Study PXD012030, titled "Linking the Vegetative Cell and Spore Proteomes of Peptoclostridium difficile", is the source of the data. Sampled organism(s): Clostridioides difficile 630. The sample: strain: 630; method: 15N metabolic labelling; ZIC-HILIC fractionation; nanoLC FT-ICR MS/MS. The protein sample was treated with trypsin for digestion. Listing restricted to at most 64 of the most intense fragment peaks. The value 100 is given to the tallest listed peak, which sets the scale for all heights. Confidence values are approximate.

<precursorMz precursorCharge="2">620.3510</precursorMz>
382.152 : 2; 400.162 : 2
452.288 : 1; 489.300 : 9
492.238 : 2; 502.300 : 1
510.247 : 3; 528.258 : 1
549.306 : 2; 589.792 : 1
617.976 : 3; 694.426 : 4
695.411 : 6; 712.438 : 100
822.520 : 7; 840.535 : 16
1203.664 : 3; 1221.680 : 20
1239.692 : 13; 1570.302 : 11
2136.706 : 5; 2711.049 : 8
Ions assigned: y4 502.300, y6 712.438, y7 840.535, y8^2 489.300, b3 400.162, b4 528.258, y6-NH3 695.411, b3-H2O 382.152, b4-H2O 510.247, parent 1239.692, int PIQL 452.288
ID: FDHKPIQLNK
Assignment confidence: 90%
Not ruled out: none
Modified residues: none
Elemental formula: C57H90N16O15
Calculated mass: 1238.6772 Da
Share of listed intensity explained: 70%
Bonds covered: 4 of 9
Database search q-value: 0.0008
Source protein: Spore coat protein (sipL, Q181G7)
Organism: Clostridioides difficile
Precursor neutral mass: 1238.687 Da
Order taken from the database: F1-D2, P5-I6, Q7-K10